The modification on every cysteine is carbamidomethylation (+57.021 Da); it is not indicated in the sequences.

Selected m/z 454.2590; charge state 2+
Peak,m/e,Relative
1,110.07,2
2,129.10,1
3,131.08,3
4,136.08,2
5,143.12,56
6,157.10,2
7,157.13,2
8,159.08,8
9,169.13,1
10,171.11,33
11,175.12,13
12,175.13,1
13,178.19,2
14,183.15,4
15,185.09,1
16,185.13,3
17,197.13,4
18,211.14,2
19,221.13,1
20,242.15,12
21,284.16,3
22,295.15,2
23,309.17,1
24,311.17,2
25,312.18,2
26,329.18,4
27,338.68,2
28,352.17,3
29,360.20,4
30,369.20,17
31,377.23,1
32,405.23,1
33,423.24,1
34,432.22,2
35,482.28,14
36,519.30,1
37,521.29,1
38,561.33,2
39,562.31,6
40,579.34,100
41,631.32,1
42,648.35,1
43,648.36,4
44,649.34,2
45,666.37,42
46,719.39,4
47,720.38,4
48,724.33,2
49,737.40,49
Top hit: GLASPLGHR
Certainty: 99%
Modified residues: none; Molecular formula: C39H66N14O11; Calculated monoisotopic mass: 906.5035 Da; Error: -0.1 ppm; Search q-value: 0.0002; Measured neutral mass: 906.503 Da; Order not shown by the fragments: G1-L2
Fragment assignments:
175.12	y1+
312.18	y2+
369.20	y3+
482.28	y4+
579.34	y5+
666.37	y6+
737.40	y7+
171.11	b2+
242.15	b3+
329.18	b4+
295.15	y2-NH3+
352.17	y3-NH3+
562.31	y5-NH3+
648.36	y6-H2O+
649.34	y6-NH3+
719.39	y7-H2O+
720.38	y7-NH3+
360.20	y7-H2O++
311.17	b4-H2O+
143.12	a2+
131.08	int AS-CO
157.10	int SP-CO
157.13	int LA-CO
159.08	int AS
183.15	int PL-CO
185.09	int SP
185.13	int LA
211.14	int PL
405.23	int PLGH
110.07	imm(H)

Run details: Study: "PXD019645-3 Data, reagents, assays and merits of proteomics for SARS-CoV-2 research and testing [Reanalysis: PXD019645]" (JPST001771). Experimental condition: material: cells. Enzymatic digestion was performed using trypsin. Instrument: Orbitrap Fusion Lumos.